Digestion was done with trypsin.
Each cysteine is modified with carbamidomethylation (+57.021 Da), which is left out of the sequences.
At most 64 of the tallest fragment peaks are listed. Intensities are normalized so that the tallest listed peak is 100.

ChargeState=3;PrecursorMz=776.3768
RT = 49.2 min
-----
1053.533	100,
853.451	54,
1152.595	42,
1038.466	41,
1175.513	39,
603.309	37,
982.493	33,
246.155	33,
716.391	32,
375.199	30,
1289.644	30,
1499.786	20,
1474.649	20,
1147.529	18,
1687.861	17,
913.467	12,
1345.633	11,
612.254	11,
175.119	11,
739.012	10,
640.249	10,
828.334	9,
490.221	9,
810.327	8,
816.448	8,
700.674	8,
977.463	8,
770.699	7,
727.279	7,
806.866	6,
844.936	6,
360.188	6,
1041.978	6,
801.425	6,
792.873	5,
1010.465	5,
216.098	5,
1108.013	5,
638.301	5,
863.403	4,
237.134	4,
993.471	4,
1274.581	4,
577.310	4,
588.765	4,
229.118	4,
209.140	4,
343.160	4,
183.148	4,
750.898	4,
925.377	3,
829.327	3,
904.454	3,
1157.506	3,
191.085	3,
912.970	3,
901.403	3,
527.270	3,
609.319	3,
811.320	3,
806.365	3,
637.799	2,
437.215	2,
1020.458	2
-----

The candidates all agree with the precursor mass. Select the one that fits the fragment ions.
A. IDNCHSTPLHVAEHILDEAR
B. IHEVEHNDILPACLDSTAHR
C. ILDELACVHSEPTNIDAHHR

(A)
Matched fragment ions of the b and y series: 28 for A, 1 for B and 2 for C.

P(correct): 99%
Marked peaks: 1053.533 -> y9; 853.451 -> y7; 1152.595 -> y10; 1038.466 -> b9; 1175.513 -> b10; 603.309 -> y5; 982.493 -> y8; 246.155 -> y2; 716.391 -> y6; 375.199 -> y3; 1289.644 -> y11; 1499.786 -> y13; 1474.649 -> b13; 1147.529 -> a10; 1687.861 -> y15; 1345.633 -> b12; 612.254 -> a5; 175.119 -> y1; 640.249 -> b5; 828.334 -> b7; 490.221 -> y4; 810.327 -> b7-H2O; 770.699 -> precursor-NH3+++; 727.279 -> b6; 1010.465 -> a9; 237.134 -> int. HV; 1274.581 -> b11; 229.118 -> b2; 209.140 -> int. HV-CO; 343.160 -> b3; 925.377 -> b8; 904.454 -> y16-NH3++; 1157.506 -> b10-H2O; 912.970 -> y16++; 527.270 -> y9++; 806.365 -> b14++; 637.799 -> b11++; 437.215 -> int. HVAE; 1020.458 -> b9-H2O